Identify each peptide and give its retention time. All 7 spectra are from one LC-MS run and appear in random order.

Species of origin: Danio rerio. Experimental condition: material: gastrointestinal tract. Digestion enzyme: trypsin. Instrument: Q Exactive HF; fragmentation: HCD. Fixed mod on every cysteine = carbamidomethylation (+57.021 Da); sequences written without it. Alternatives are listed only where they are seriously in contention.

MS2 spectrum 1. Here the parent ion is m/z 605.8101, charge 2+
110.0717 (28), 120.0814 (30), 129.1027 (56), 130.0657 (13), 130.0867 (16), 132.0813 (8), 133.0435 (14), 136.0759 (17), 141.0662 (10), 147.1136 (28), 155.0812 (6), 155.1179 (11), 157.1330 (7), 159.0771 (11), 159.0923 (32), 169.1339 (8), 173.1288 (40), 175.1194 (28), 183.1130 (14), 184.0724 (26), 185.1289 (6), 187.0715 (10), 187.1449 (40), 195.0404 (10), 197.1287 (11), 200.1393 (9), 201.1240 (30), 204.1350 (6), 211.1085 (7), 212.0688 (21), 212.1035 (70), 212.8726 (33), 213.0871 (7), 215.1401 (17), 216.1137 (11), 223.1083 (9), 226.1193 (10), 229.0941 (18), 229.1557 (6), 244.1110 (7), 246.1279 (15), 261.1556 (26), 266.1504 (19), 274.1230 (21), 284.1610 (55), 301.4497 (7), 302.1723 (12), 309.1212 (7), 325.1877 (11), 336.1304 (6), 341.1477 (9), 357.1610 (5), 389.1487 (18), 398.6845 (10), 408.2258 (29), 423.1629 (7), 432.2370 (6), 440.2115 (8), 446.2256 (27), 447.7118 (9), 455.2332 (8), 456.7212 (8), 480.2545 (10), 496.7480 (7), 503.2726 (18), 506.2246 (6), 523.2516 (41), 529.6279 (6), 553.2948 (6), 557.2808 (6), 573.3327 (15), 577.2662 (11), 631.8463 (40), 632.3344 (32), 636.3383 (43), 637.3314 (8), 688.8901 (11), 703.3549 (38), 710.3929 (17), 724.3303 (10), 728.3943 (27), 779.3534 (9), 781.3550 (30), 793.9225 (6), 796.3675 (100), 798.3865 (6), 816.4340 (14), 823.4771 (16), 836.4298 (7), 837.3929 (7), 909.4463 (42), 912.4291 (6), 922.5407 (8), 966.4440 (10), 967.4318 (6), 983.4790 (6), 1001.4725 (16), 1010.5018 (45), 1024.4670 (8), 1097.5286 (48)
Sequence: LSTLCIDFNK
Certainty: confident
Next best: nothing close
Labelled peaks:
  120.08 immonium F
  129.10 y1-H2O
  130.09 y1-NH3
  133.04 immonium C(cam)
  147.11 y1
  173.13 a2
  183.11 b2-H2O
  201.12 b2
  261.16 y2
  284.16 b3-H2O
  302.17 b3
  389.15 internal CID
  398.68 y6 2+
  408.23 y3
  446.23 y7-H2O 2+
  455.23 y7 2+
  496.75 y8-H2O 2+
  506.22 y4-NH3
  523.25 y4
  557.28 b5-H2O
  636.34 y5
  779.35 y6-NH3
  796.37 y6
  909.45 y7
  1010.50 y8
  1097.53 y9
tR = 54.2 min

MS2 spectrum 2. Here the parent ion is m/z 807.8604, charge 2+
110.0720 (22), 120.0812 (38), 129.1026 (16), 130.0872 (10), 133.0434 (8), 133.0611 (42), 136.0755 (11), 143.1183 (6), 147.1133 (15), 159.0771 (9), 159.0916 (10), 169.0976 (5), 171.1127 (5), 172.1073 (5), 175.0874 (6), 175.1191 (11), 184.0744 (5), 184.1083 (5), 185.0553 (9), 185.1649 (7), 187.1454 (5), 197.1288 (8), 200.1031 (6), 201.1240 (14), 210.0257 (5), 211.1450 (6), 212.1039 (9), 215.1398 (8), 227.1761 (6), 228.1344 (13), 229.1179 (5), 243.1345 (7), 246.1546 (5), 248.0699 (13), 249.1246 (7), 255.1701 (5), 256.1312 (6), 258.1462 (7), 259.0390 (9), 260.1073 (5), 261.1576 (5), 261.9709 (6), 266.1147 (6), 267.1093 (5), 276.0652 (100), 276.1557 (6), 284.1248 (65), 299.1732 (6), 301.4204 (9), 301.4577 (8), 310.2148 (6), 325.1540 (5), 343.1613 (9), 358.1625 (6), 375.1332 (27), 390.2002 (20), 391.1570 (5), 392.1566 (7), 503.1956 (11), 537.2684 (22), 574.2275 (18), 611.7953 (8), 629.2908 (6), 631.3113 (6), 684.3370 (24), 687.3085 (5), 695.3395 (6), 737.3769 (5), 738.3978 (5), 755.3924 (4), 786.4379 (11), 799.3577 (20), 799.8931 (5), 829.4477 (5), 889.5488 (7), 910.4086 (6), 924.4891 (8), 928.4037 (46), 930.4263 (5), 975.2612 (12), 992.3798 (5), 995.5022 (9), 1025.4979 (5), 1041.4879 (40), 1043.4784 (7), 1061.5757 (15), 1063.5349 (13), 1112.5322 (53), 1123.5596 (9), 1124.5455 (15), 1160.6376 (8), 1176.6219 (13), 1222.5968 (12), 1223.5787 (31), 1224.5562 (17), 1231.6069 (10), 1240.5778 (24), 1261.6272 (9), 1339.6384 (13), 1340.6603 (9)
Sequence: DCVQAIEDFFNEK
Certainty: confident
Next best: nothing close
Labelled peaks:
  120.08 immonium F
  129.10 y1-H2O
  130.09 y1-NH3
  133.04 immonium C(cam)
  147.11 y1
  172.11 internal QA-CO
  200.10 internal QA
  215.14 internal IE-CO
  228.13 internal VQ
  243.13 internal IE
  248.07 a2
  258.15 y2-H2O
  260.11 internal CV
  276.07 b2
  276.16 y2
  299.17 internal VQA
  358.16 internal IED
  375.13 b3
  390.20 y3
  503.20 b4
  537.27 y4
  574.23 b5
  611.80 y10-H2O 2+
  684.34 y5
  687.31 b6
  799.36 y6
  910.41 y7-H2O
  928.40 y7
  1041.49 y8
  1112.53 y9
  1222.60 y10-H2O
  1223.58 y10-NH3
  1240.58 y10
  1339.64 y11
tR = 73.3 min

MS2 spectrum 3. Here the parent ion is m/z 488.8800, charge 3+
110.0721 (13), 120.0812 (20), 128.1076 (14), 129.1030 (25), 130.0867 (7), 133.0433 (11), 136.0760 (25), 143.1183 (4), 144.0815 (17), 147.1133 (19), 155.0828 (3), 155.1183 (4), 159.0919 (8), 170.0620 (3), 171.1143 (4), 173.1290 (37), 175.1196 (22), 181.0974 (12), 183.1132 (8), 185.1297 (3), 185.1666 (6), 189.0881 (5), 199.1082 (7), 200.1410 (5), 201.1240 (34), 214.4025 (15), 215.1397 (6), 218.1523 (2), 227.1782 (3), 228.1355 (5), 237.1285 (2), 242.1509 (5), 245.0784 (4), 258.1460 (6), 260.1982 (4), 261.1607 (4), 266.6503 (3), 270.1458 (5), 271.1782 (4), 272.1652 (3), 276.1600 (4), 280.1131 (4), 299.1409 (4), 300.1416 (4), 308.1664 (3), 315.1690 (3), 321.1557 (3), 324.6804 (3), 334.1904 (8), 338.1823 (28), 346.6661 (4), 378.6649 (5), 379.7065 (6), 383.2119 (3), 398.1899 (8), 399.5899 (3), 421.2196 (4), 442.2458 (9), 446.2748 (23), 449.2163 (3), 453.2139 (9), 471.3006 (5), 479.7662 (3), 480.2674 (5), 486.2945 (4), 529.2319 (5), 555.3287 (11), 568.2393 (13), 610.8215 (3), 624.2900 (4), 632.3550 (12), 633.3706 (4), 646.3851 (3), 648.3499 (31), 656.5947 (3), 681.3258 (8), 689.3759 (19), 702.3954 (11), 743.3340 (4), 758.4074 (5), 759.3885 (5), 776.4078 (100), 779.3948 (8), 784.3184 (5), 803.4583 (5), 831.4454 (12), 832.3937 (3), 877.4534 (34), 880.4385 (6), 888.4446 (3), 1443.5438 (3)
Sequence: M[+15.9949]LHPECLDDYR
Certainty: confident
Next best: nothing close
Labelled peaks:
  110.07 immonium H
  133.04 immonium C(cam)
  136.08 immonium Y
  175.12 y1
  321.16 y2-NH3
  334.19 b3-CH4SO
  338.18 y2
  398.19 b3
  453.21 y3
  568.24 y4
  624.29 b5
  681.33 y5
  784.32 b6
tR = 29.3 min

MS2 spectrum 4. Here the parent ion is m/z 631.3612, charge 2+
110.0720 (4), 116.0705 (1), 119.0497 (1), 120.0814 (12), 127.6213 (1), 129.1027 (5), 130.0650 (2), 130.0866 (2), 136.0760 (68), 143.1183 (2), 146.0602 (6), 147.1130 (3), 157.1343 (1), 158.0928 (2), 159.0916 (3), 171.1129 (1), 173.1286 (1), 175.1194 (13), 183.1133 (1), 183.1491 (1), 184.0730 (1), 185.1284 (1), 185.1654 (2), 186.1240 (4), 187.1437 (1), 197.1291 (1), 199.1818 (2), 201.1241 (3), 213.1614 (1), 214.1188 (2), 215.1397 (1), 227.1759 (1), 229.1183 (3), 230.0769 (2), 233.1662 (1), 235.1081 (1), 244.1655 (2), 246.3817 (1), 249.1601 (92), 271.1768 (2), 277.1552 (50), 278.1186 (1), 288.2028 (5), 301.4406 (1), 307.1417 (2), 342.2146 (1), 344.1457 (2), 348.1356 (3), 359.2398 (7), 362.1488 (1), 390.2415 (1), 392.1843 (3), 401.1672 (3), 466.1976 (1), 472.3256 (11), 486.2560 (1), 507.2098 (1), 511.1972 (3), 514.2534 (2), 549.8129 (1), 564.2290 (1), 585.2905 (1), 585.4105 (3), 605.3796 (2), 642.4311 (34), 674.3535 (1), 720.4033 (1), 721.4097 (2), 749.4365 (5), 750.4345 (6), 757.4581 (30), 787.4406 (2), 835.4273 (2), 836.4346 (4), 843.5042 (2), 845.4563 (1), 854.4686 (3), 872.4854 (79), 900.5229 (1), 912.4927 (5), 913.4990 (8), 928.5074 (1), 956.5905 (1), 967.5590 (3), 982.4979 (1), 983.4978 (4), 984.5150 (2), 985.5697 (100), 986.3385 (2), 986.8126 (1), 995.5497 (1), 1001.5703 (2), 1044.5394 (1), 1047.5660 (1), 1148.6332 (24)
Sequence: IYIDDGLLALR
Certainty: confident
Next best: nothing close
Labelled peaks:
  136.08 immonium Y
  143.12 internal GL-CO
  157.13 internal LA-CO
  158.09 y1-NH3
  171.11 internal GL
  175.12 y1
  185.13 internal LA
  199.18 internal LL-CO
  201.12 internal ID-CO
  227.18 internal LL
  229.12 internal ID
  249.16 a2
  271.18 y2-NH3
  277.16 b2
  288.20 y2
  342.21 y3-NH3
  344.15 internal IDD
  359.24 y3
  390.24 b3
  392.18 internal YID
  401.17 internal IDDG
  472.33 y4
  507.21 internal YIDD
  585.41 y5
  642.43 y6
  757.46 y7
  854.47 y8-H2O
  872.49 y8
  967.56 y9-H2O
  985.57 y9
  1148.63 y10
tR = 71.3 min

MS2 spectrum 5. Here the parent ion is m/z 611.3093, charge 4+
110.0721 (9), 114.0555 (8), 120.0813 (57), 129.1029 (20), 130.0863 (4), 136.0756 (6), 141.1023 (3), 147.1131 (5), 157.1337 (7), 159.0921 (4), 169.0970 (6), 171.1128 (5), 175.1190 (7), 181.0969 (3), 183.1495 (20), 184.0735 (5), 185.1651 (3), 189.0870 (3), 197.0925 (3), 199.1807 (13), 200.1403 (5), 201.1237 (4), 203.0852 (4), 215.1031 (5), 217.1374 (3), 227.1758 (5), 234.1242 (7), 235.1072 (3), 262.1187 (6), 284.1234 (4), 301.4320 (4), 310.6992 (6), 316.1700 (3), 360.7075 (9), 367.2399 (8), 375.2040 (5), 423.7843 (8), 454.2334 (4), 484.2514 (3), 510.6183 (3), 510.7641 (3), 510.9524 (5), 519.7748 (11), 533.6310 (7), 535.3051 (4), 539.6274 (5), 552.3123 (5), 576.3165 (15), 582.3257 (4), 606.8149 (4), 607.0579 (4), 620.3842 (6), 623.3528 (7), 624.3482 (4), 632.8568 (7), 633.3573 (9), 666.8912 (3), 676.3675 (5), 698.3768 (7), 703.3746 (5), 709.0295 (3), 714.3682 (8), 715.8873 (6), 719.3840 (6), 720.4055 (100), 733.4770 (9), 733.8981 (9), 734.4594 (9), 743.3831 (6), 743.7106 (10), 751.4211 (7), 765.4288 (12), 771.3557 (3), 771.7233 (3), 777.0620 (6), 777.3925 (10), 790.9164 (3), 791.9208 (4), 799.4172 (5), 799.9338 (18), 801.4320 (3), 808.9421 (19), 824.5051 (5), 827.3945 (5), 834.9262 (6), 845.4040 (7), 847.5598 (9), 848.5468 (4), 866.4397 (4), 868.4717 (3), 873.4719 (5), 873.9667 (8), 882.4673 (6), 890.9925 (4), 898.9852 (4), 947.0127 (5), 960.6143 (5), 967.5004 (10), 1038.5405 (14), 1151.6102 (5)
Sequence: [+42.0106]-ATSDTQKAMAMLIATFHKYSGK
Certainty: confident
Next best: nothing close
Labelled peaks:
  110.07 immonium H
  114.06 b1
  120.08 immonium F
  129.10 y1-H2O
  130.09 y1-NH3
  136.08 immonium Y
  147.11 y1
  197.09 b2-H2O
  215.10 b2
  284.12 b3-H2O
  316.17 internal AML
  454.23 y4
  484.25 y8 2+
  510.76 y9-H2O 2+
  519.77 y9 2+
  576.32 y10 2+
  582.33 y5
  606.81 p-H2O 4+
  607.06 p-NH3 4+
  624.35 y11-NH3 2+
  632.86 y11 2+
  633.36 y11 2+ 13C
  698.38 y12 2+
  714.37 y19 3+
  719.38 y6
  733.90 y13 2+
  743.38 y20 3+
  743.71 y20 3+ 13C
  777.06 y21 3+
  777.39 y21 3+ 13C
  799.42 y14 2+
  827.39 b8-H2O
  834.93 y15 2+
  845.40 b8
  898.99 y16 2+
  967.50 y8
  1038.54 y9
  1151.61 y10
tR = 75.9 min

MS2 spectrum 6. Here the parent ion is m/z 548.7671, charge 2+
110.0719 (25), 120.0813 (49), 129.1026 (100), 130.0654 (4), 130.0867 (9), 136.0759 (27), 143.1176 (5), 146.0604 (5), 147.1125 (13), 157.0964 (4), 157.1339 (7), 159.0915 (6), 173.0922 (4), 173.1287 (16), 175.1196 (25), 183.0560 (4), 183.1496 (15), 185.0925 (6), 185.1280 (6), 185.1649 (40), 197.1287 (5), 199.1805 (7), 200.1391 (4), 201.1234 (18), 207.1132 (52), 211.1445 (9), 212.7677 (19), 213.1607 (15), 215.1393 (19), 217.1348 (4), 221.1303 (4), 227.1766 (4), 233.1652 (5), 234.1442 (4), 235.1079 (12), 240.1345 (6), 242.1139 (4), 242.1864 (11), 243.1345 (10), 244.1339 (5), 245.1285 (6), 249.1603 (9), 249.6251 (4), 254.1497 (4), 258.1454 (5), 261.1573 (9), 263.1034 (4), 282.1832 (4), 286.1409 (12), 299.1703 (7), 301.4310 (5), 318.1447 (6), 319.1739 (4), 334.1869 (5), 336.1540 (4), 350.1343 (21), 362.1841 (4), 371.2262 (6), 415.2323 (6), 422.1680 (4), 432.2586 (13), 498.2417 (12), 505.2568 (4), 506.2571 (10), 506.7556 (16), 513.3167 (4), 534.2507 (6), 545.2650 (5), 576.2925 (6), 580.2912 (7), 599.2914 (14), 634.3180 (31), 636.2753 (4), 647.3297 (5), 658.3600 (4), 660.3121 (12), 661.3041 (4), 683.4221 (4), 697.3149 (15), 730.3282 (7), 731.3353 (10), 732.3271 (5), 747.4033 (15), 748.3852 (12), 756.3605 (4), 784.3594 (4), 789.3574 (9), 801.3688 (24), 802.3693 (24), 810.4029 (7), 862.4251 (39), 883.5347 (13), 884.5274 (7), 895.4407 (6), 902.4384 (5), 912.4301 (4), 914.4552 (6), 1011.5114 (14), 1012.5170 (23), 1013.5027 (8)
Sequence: SFDISDIGSR
Certainty: confident
Next best: nothing close
Labelled peaks:
  120.08 immonium F
  175.12 y1
  207.11 a2
  235.11 b2
  240.13 internal IGS-H2O
  245.13 y2-NH3
  258.15 internal IGS
  286.14 internal DIG
  319.17 y3
  350.13 b3
  415.23 y4-NH3
  432.26 y4
  505.26 y9 2+
  634.32 y6
  747.40 y7
  862.43 y8
tR = 47.5 min

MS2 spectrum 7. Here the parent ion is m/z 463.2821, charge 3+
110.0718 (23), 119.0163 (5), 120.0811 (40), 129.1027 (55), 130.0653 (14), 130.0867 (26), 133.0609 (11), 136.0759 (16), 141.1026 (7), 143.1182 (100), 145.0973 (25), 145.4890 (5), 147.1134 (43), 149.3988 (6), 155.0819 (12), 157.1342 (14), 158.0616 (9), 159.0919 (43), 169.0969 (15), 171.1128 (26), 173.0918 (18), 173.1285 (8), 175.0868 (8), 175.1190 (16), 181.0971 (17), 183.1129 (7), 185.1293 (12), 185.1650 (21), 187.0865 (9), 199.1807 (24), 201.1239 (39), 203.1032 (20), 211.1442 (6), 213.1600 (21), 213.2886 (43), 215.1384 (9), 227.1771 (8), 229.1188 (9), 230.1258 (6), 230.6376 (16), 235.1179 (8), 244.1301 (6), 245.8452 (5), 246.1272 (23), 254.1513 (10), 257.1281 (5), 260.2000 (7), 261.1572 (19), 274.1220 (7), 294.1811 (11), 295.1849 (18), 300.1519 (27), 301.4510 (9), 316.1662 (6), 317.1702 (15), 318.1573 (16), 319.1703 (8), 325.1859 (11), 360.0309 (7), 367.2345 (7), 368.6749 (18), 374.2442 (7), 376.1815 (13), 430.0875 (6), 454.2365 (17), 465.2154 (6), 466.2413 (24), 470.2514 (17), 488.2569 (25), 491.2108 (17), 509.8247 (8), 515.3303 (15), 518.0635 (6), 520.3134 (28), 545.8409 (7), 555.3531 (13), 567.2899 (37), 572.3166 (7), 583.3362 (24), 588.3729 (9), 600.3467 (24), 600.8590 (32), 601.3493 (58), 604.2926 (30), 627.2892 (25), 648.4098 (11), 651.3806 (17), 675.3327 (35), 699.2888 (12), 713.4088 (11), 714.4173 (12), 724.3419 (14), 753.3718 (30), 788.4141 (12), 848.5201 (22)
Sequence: AVQAGLTVKPYIK
Certainty: confident
Next best: nothing close
Labelled peaks:
  129.10 y1-H2O
  130.09 y1-NH3
  136.08 immonium Y
  143.12 a2
  147.11 y1
  171.11 b2
  260.20 y2
  374.24 y6 2+
  509.82 y9 2+
  520.31 y4
  600.86 y11-NH3 2+
  648.41 y5
  848.52 y7
tR = 31.4 min